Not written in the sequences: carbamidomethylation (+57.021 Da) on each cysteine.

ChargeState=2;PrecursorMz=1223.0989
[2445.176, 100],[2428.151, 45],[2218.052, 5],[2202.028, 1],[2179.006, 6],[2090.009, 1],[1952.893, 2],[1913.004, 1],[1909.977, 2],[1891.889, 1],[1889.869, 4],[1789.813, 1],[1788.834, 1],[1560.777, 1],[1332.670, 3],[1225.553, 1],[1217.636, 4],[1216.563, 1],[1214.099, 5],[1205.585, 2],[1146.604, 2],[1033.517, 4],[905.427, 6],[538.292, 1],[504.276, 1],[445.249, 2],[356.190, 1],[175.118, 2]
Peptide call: unidentified
Measured neutral mass: 2444.183 Da

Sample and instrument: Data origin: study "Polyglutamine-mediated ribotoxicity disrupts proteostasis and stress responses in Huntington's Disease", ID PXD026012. Species in the dataset: Homo sapiens and Mus musculus. Conditions of this sample: method: HCD, Orbitrap MS/MS peak list (MaxQuant). Proteins were proteolysed with trypsin. Note that fragments of known charge are reported as if singly charged.